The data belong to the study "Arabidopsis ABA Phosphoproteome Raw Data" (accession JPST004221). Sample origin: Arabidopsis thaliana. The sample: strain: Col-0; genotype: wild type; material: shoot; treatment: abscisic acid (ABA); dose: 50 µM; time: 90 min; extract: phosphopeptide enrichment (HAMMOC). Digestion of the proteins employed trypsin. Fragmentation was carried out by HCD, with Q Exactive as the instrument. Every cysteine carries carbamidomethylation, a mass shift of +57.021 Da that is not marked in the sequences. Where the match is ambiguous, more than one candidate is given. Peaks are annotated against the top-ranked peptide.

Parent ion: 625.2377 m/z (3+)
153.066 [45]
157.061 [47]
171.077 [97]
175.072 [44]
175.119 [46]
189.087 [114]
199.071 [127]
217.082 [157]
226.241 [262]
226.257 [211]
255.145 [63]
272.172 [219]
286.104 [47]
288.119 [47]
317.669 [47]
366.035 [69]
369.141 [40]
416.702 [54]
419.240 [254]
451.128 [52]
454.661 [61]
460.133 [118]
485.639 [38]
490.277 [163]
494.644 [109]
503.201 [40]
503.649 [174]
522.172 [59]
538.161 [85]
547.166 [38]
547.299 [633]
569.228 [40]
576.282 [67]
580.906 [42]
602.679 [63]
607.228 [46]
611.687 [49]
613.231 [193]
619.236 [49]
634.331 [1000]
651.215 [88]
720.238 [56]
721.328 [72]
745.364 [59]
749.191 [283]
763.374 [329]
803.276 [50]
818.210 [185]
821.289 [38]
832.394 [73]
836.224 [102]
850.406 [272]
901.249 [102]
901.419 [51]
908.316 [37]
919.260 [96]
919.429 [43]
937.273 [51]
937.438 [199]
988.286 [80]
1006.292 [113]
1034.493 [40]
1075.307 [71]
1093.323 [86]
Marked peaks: 175.119 [y1], 272.172 [y2], 419.240 [y3], 490.277 [y4], 547.299 [y5], 634.331 [y6], 317.669 [y6^2+], 763.374 [y7], 850.406 [y8], 937.438 [y9], 749.191 [b5], 836.224 [b6], 937.273 [b7], 255.145 [y2-NH3], 745.364 [y7-H2O], 832.394 [y8-H2O], 416.702 [y8-H2O^2+], 919.429 [y9-H2O], 522.172 [b4-H3PO4], 651.215 [b5-H3PO4], 818.210 [b6-H2O], 919.260 [b7-H2O], 460.133 [b7-H2O^2+], 1006.292 [b8-H2O], 503.649 [b8-H2O^2+], 1093.323 [b9-H2O], 547.166 [b9-H2O^2+], 611.687 [b10-H2O^2+], 619.236 [prec-H2O^3+], 157.061 [internal SS-H2O], 171.077 [internal ST-H2O], 175.072 [internal SS], 189.087 [internal ST], 199.071 [internal ES-H2O], 217.082 [internal ES]
Peptide: RS(ph)S(ph)EESTSSESGAFPR, confident, 99%
Calculated mass: 1872.6928 Da
Share of listed intensity explained: 72%
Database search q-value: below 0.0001
Observed mass: 1872.691 Da
Order taken from the database: R1-E5